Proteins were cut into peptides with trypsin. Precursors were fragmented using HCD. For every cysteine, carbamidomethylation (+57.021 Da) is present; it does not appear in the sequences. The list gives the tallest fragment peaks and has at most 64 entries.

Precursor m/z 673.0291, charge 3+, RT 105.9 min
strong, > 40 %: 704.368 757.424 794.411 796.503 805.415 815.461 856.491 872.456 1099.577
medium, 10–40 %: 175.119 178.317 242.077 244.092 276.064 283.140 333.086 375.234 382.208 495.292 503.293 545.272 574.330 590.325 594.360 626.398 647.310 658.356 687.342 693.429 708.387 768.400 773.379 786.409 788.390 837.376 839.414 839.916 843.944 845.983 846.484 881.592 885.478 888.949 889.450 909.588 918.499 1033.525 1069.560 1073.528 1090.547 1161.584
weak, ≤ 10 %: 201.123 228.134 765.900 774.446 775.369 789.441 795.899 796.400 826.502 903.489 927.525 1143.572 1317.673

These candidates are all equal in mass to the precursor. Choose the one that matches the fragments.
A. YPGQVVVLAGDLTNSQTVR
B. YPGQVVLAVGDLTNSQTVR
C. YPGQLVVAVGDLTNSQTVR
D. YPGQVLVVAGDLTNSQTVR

Option D: YPGQVLVVAGDLTNSQTVR.

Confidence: 99%
Fragment annotation: 175.119 y_1 | 375.234 y_3 | 503.293 y_4 | 590.325 y_5 | 704.368 y_6 | 805.415 y_7 | 918.499 y_8 | 1033.525 y_9 | 1090.547 y_10 | 1161.584 y_11 | 545.272 b_5 | 658.356 b_6 | 757.424 b_7 | 856.491 b_8 | 927.525 b_9 | 1099.577 b_11 | 687.342 y_6-NH3 | 788.390 y_7-NH3 | 1073.528 y_10-NH3 | 1143.572 y_11-H2O | 201.123 int. TV | 228.134 int. QV | 244.092 int. AGD | 283.140 int. PGQ | 382.208 int. PGQV | 495.292 int. PGQVL | 594.360 int. PGQVLV
Further peaks fit a co-eluting peptide: RVVITGLGIVSCLGNDKETVTANLR, 4+, precursor 672.13. Ions: 574.330 y_5 | 626.398 b_6 | 774.446 y_7 | 796.503 b_8 | 903.489 y_8 | 909.588 b_9 | 1317.673 y_12